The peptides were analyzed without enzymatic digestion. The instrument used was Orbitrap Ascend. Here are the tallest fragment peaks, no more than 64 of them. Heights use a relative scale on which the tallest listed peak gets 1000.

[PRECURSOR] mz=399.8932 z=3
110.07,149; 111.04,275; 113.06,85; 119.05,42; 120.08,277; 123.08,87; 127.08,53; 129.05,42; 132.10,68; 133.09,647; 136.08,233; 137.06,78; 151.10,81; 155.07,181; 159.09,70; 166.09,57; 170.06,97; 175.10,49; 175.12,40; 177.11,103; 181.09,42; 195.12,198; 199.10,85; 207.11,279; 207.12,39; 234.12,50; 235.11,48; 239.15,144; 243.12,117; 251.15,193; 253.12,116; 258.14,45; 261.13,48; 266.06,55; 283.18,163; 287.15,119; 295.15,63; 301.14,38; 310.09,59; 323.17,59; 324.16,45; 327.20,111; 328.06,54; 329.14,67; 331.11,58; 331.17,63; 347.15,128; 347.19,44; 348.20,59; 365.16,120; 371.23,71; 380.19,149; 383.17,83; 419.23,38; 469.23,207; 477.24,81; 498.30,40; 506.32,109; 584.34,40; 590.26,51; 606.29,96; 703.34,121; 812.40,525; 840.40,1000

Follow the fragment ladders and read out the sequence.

Neutral precursor mass: 1196.658 Da, from m/z 399.8932 at charge 3+.

b series, read from the N-terminus, starting from a proton (1.007):
b2 251.15: +250.14 = possibly H + L/I (order not shown)
b3 380.19: +129.04 = E
b4 477.24: +97.05 = P
b5 606.29: +129.05 = E
b6 703.34: +97.05 = P
b7 840.40: +137.06 = H
From: last b ion; to: whole peptide (MH+ - H2O); difference: 339.25 = an unresolved gap

Combined: <gap 250.14>EPEPH<gap 339.25>. These steps give only the mass of each gap.

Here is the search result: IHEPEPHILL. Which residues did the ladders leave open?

Gap 250.14 -> IH (250.143)
Gap 339.25 -> ILL (339.252)
Whole peptide: calculated 1196.655 Da, measured 1196.658.

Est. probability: 99%
Fragment assignments: 132.10 y1 | 251.15 b2 | 380.19 b3 | 477.24 b4 | 606.29 b5 | 703.34 b6 | 840.40 b7 | 812.40 a7 | 324.16 internal-PEP | 348.20 internal-PHI | 110.07 immonium H